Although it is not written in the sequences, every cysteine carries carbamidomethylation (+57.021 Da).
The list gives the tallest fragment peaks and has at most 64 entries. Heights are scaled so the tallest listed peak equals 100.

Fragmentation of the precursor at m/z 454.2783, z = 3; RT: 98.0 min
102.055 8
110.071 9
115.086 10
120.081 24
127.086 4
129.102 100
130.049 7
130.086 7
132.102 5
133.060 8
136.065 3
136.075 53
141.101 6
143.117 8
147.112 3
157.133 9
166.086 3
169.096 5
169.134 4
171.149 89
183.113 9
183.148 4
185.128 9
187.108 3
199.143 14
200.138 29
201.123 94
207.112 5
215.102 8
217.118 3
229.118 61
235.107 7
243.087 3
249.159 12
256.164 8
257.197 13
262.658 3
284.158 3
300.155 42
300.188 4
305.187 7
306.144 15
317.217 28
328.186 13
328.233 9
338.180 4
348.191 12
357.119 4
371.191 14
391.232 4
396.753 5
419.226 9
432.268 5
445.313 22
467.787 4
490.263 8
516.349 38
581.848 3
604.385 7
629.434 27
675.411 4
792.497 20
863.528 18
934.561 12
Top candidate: VVDLAAYIAKKGL
P(correct): 99%
PTMs: none; Precursor error: +0.4 ppm; Share of listed intensity explained: 47%; Cleavages seen: 9 of 12; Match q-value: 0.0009; Protein: Glyceraldehyde-3-phosphate dehydrogenase 1 (gapA, P09124); Protein positions: 323-335; Organism: Bacillus subtilis; Measured neutral mass: 1359.813 Da
Fragment annotation: 132.102: y1, 317.217: y3, 445.313: y4, 516.349: y5, 629.434: y6, 792.497: y7, 396.753: y7^2, 863.528: y8, 432.268: y8^2, 934.561: y9, 467.787: y9^2, 581.848: y11^2, 199.143: b2, 300.188: y3-NH3, 171.149: a2, 256.164: int LAA, 300.155: int DLA, 306.144: int AAY, 328.186: int VDL, 328.233: int AKK, 348.191: int AYI, 371.191: int DLAA, 419.226: int LAAY, 136.075: immonium Y

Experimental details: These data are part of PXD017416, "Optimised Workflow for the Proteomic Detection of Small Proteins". The origin of the sample is Bacillus subtilis subsp. subtilis str. 168. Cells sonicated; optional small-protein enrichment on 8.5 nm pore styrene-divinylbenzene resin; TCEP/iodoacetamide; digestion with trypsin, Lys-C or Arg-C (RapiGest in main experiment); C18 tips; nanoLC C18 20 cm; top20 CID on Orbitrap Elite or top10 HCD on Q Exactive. Conditions of this sample: strain: 168 trp+; material: cells (intracellular proteins); extract: Lys-C digest; method: Q Exactive, HCD. The proteins were cleaved with trypsin. Ions fragmented via HCD.